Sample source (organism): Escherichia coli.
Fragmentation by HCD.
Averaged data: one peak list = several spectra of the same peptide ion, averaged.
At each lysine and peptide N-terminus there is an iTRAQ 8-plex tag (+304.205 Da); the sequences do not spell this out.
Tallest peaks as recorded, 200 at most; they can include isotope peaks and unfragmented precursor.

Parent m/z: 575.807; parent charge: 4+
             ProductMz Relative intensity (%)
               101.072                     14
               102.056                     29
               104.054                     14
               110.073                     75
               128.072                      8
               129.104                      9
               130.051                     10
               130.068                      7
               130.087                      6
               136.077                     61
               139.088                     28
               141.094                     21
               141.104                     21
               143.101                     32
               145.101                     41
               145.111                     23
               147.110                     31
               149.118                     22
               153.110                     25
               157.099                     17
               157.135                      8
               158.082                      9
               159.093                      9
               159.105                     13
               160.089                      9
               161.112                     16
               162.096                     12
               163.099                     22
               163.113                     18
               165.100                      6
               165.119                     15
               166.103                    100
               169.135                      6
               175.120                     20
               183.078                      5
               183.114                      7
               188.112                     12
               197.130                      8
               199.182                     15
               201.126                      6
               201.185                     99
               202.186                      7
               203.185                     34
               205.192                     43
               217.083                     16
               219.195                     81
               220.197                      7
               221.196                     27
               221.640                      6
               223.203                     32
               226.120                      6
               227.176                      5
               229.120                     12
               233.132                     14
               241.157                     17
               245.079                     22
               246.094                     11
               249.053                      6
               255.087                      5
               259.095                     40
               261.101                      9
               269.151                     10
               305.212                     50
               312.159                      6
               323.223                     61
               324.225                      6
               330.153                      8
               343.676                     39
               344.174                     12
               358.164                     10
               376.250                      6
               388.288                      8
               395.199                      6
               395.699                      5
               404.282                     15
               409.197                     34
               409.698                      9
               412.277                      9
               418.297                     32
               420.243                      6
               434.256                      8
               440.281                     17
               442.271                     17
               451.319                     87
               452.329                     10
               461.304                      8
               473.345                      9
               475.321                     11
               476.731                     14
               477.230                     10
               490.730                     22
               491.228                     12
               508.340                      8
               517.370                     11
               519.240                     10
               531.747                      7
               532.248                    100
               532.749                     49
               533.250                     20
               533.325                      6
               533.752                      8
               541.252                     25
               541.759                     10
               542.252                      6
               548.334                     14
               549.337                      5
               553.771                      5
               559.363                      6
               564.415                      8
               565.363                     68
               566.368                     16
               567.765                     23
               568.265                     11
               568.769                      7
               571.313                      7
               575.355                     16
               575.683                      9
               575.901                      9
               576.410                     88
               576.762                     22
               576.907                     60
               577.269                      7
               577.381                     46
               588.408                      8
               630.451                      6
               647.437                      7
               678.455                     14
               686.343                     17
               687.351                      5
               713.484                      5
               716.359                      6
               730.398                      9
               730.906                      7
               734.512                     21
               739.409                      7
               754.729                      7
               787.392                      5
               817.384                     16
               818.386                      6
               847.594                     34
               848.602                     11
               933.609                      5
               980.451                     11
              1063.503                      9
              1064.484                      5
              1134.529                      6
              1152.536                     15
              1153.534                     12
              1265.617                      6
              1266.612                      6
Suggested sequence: HEDMYTAIN[+0.9840]ELINK
Probability: 99%
Other possibilities: none in contention
Protein: Ribosome-associated inhibitor A (raiA, P0AD49)
Residues the ladder does not order: N9-L11
Assignments: 451.32 is y1; 565.36 is y2; 678.46 is y3; 442.27 is b1; 221.64 is b1 2+; 571.31 is b2; 686.34 is b3; 343.68 is b3 2+; 817.38 is b4; 409.20 is b4 2+; 980.45 is b5; 490.73 is b5 2+; 541.25 is b6 2+; 1152.54 is b7; 1265.62 is b8; 548.33 is y2-NH3; 532.25 is b6-H2O 2+; 1134.53 is b7-H2O; 567.77 is b7-H2O 2+; 358.16 is internal IN[+0.9840]E; 102.06 is imm E; 104.05 is imm M; 110.07 is imm H; 136.08 is imm Y; 305.21 is cleaved tag; 344.17 is b3 2+ iso1; 409.70 is b4 2+ iso1; 452.33 is y1 iso1; 491.23 is b5 2+ iso1; 532.75 is b6-H2O 2+ iso1; 533.25 is b6-H2O 2+ iso2; 533.75 is b6-H2O 2+ iso3; 541.76 is b6 2+ iso1; 542.25 is b6 2+ iso2; 549.34 is y2-NH3 iso1; 566.37 is y2 iso1; 568.27 is b7-H2O 2+ iso1; 568.77 is b7-H2O 2+ iso2; 687.35 is b3 iso1; 818.39 is b4 iso1; 1153.53 is b7 iso1; 1266.61 is b8 iso1